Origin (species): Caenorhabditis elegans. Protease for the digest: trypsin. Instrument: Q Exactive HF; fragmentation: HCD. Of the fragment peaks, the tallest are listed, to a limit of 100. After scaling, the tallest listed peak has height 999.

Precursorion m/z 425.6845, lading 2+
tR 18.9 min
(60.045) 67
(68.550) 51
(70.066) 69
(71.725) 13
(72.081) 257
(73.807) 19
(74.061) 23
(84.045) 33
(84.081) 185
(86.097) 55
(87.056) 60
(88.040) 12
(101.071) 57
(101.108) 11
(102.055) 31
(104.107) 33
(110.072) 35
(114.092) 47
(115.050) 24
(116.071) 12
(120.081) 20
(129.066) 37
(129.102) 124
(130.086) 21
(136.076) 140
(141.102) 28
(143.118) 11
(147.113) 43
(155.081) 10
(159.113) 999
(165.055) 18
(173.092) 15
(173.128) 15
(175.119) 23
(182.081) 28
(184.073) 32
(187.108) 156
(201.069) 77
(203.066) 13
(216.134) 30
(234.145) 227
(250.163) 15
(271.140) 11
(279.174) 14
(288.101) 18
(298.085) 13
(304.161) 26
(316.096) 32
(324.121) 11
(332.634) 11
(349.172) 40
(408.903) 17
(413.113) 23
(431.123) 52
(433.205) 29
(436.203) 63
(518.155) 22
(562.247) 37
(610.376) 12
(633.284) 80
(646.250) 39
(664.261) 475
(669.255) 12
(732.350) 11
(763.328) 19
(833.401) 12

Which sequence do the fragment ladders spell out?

The uncharged mass of the precursor at m/z 425.6845 (2+) is 849.354 Da.

y ions read from the C-terminal end; the starting point is water plus a proton (19.018):
y1 147.113: +128.095 = K
y2 234.145: +87.032 = S
y3 349.172: +115.027 = D
y4 436.203: +87.031 = S
y5 664.261: +228.058 = C(+125.05)
y6 763.328: +99.067 = V
Going from the last y ion to the whole peptide (MH+): 87.03 = S

The peptide that matches is SVC(nem)SDSK, with a calculated mass of 849.354 Da.

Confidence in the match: 0.99
Fragment ions: 60.045 a1, 72.081 immonium V, 84.081 immonium K-17, 88.040 immonium D, 101.108 immonium K, 129.102 y1-18, 130.086 y1-17, 147.113 y1, 159.113 a2, 187.108 b2, 203.066 SD internal, 216.134 y2-18, 234.145 y2, 288.101 C(nem)S-28 internal, 298.085 C(nem)S-18 internal, 316.096 C(nem)S internal, 324.121 y5-17(2+), 332.634 y5(2+), 349.172 y3, 413.113 C(nem)SD-18 internal, 431.123 C(nem)SD internal, 436.203 y4, 518.155 C(nem)SDS internal, 646.250 y5-18, 664.261 y5, 763.328 y6